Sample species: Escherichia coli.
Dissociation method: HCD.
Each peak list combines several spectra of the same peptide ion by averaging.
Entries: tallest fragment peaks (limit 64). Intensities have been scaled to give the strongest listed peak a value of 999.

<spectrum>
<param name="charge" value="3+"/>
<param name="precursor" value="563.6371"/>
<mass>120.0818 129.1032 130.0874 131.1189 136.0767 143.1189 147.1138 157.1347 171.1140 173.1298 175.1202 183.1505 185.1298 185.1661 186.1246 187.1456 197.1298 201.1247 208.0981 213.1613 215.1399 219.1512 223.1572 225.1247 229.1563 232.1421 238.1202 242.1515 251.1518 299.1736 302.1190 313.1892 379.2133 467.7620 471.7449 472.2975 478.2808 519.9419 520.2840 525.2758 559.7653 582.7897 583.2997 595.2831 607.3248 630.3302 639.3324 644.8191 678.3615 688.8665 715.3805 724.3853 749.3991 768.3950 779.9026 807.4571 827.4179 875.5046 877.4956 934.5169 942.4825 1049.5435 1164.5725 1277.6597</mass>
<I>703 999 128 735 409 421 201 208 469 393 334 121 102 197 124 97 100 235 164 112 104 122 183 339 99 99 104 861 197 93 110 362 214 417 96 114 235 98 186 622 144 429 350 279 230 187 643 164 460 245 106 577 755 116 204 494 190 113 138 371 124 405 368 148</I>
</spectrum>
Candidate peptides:
- LQAVLDN[+0.9840]GKAAEVFGR [99%]
Formula: C74H121N21O24 | Theoretical neutral mass: 1687.8893 Da | Matched intensity: 62% | Protein match: Thymidine phosphorylase (deoA, P07650) | Species: Escherichia coli | Stretches of unproven order: L1-Q2
Annotation: 175.1202: y1; 232.1421: y2; 379.2133: y3; 478.2808: y4; 607.3248: y5; 678.3615: y6; 749.3991: y7; 877.4956: y8; 934.5169: y9; 467.7620: y9^2+; 1049.5435: y10; 525.2758: y10^2+; 1164.5725: y11; 582.7897: y11^2+; 1277.6597: y12; 639.3324: y12^2+; 688.8665: y13^2+; 724.3853: y14^2+; 242.1515: b2; 313.1892: b3; 630.3302: y12-H2O^2+; 715.3805: y14-H2O^2+; 779.9026: y15-NH3^2+; 225.1247: b2-NH3; 143.1189: internal AV-CO; 171.1140: internal AV; 185.1661: internal VL-CO; 186.1246: internal GK; 213.1613: internal VL; 299.1736: internal QAV; 120.0818: immonium F; 583.2997: y11^2+ M+1